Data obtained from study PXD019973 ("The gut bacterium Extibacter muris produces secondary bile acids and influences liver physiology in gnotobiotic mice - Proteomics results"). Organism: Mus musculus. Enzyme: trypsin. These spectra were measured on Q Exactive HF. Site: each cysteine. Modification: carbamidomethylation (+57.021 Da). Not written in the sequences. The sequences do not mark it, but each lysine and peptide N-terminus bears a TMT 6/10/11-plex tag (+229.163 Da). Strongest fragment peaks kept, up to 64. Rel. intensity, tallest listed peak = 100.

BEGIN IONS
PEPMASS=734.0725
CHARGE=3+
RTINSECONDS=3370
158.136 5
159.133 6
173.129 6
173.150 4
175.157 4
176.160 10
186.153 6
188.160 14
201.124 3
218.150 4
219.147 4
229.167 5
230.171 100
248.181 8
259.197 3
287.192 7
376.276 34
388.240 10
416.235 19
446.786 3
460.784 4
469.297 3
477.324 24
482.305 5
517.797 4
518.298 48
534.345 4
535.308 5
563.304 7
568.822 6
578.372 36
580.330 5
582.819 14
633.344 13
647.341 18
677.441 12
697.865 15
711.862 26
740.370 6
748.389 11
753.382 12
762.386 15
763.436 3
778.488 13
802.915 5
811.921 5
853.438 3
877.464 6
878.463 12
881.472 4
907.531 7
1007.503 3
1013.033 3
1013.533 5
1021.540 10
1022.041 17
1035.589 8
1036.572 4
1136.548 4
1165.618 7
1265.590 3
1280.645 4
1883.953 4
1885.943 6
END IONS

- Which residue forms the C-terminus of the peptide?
  That is lysine (K).

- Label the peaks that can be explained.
  376.28  y1
477.32  y2
578.37  y3
677.44  y4
778.49  y5
907.53  y6
1036.57  y7
1165.62  y8
1280.65  y9
287.19  b1
416.24  b2
563.30  b3
460.78  b4++
1035.59  b5
518.30  b5++
582.82  b6++
647.34  b7++
711.86  b8++
762.39  b9++
811.92  b10++
753.38  b9-H2O++
802.92  b10-H2O++
853.44  b11-H2O++
259.20  a1
388.24  a2
535.31  a3
173.13  internal-TV-CO
201.12  internal-TV
230.17  cleaved tag

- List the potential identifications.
    GEFKDEEETVTTK (confidence 99%)

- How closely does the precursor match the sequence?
  Referenced to the computed m/z of 734.0699, the error is +3.5 ppm.

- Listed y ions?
  y1, y2, y3, y4, y5, y6, y7, y8 and y9.

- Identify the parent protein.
  Clathrin interactor 1 (Clint1, Q99KN9), residues 256 to 268.